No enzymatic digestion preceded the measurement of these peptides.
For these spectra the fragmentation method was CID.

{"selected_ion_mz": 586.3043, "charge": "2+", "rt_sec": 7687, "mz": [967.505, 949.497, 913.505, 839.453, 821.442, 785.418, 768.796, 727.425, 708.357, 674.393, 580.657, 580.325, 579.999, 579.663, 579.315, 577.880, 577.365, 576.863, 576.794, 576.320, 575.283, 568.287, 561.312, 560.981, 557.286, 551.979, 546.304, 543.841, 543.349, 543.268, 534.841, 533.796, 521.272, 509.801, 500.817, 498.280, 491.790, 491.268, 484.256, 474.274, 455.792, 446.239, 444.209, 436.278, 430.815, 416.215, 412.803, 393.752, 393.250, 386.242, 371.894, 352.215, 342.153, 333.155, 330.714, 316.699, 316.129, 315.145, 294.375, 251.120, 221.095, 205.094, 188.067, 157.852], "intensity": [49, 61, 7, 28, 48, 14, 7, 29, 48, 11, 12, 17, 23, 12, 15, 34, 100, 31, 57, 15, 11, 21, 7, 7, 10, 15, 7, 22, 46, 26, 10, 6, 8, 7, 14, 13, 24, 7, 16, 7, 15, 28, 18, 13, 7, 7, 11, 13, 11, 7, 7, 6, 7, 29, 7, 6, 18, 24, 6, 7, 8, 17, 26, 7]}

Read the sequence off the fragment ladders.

Charge 2+ and m/z 586.3043 put the neutral mass of the precursor at 1170.594 Da.

Start at 19.018 (water plus a proton) and follow the y series from the C-terminus:
y1 205.094: +186.076 = W
y2 333.155: +128.061 = Q
y3 446.239: +113.084 = L/I
y4 575.283: +129.044 = E
y6 785.418: +210.135 = a gap that could be L/I + P
y7 913.505: +128.087 = K
From: last y ion; to: whole peptide (MH+); difference: 258.10 = tentatively E + E

b ladder from the N-terminus, baseline proton = 1.007:
b? 839.453: +838.446 = an open gap
b? 967.505: +128.052 = Q
MH+ less water exceeds the last b ion by 186.09, corresponding to W

Sequence with mass gaps: <258.10>K<210.135>ELQW. I and L are not distinguished.

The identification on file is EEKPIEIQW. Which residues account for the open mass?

EE weighs 258.085, for the gap of 258.10.
PI weighs 210.137, for the gap of 210.135.
Peptide mass: 1170.592 Da (calculated).

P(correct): 99%
Peaks accounted for:
  205.09 y1+
  315.15 y2-H2O+
  316.13 y2-NH3+
  333.16 y2+
  446.24 y3+
  484.26 b8++
  575.28 y4+
  579.32 b5-H2O+
  708.36 b6-H2O+
  785.42 y6+
  821.44 b7-H2O+
  839.45 b7+
  913.51 y7+
  949.50 b8-H2O+
  967.51 b8+